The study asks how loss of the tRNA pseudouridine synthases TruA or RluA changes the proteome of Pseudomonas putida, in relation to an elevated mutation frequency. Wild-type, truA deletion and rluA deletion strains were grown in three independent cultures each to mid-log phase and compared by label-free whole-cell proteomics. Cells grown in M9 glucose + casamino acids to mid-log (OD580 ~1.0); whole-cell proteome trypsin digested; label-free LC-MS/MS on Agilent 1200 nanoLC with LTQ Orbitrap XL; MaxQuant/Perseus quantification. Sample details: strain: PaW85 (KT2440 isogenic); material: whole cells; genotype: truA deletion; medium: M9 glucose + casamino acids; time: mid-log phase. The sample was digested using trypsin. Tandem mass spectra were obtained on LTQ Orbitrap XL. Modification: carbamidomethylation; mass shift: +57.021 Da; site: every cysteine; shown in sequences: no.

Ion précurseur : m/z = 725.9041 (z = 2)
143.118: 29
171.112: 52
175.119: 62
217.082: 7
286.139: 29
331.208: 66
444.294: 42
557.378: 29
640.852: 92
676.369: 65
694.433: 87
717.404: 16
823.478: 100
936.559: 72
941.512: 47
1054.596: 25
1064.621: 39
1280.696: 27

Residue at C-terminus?
The residue is arginine (R).

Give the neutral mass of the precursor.
1449.794 Da, the result of (m/z minus 1.00728) times 2.

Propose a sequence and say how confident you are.
VASEQLEHLLGVR (almost certain, 99%)

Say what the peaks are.
y1 175.119, y3 331.208, y4 444.294, y5 557.378, y6 694.433, y7 823.478, y8 936.559, y9 1064.621, y11 1280.696, y11^2 640.852, y12^2 676.369, b2 171.112, a2 143.118, int SE 217.082